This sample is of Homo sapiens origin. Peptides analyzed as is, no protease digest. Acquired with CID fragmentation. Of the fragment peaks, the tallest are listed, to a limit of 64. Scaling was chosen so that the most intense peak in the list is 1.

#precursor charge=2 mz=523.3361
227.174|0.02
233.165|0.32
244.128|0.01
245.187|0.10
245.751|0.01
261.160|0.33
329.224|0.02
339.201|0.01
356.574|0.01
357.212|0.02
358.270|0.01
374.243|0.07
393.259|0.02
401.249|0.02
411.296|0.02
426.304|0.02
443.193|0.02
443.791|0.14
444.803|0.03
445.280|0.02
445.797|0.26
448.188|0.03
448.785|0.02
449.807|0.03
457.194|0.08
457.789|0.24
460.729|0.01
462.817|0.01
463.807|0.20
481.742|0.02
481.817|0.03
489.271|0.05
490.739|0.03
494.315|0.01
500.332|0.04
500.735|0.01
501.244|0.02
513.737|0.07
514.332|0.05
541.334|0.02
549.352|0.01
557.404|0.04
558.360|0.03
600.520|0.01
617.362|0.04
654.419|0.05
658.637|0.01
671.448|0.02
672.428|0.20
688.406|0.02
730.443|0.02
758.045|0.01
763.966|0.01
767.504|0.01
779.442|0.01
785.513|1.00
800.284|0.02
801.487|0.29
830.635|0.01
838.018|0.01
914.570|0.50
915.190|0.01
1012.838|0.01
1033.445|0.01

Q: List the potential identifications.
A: FLLDKALLI (0.99)

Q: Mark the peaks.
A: 227.174 (y2-18), 233.165 (a2), 244.128 (internal DK), 245.187 (y2), 261.160 (b2), 357.212 (internal LDK), 358.270 (y3), 374.243 (b3), 393.259 (y7^2), 401.249 (b7^2), 411.296 (y4-18), 426.304 (internal KALL), 448.785 (b8-18^2), 449.807 (y8^2), 457.789 (b8^2), 489.271 (b4), 514.332 (parent-18^2), 557.404 (y5), 617.362 (b5), 654.419 (y6-18), 672.428 (y6), 688.406 (b6), 767.504 (y7-18), 785.513 (y7), 801.487 (b7), 914.570 (b8)

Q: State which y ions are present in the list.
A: y2, y3, y5, y6, y7 and y8.